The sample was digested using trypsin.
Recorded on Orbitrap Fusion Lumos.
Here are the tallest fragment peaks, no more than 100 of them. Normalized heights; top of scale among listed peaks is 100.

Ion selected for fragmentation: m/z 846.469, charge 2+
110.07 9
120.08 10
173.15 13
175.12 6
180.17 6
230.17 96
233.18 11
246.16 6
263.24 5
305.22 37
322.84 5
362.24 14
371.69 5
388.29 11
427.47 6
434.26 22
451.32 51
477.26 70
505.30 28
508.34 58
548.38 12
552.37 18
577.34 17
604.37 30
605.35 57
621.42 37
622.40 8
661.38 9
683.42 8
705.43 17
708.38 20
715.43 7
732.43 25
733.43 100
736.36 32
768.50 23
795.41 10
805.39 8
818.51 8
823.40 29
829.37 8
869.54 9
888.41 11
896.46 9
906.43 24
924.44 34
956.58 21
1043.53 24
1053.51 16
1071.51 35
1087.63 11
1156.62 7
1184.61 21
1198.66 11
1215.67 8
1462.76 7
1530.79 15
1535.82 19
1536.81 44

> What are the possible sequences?
[+304.2071]-GDQMSTFLGK[+304.2071]
Estimated confidence: confident

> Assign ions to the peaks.
| m/z | ion |
|---|---|
| 120.08 | F immonium |
| 305.22 | whole tag |
| 362.24 | b1 |
| 451.32 | y1 |
| 477.26 | b2 |
| 508.34 | y2 |
| 621.42 | y3 |
| 736.36 | b4 |
| 768.50 | y4 |
| 805.39 | b5-H2O |
| 823.40 | b5 |
| 869.54 | y5 |
| 906.43 | b6-H2O |
| 924.44 | b6 |
| 956.58 | y6 |
| 1053.51 | b7-H2O |
| 1071.51 | b7 |
| 1087.63 | y7 |
| 1184.61 | b8 |
| 1198.66 | y8-NH3 |
| 1215.67 | y8 |

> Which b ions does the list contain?
b1, b2, b4, b5, b6, b7 and b8.

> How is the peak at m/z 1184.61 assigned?
Ion: b8. m/z: 1184.61. Corresponds to the first 8 residues (GDQMSTFL), charge 1+.

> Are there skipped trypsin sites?
None present.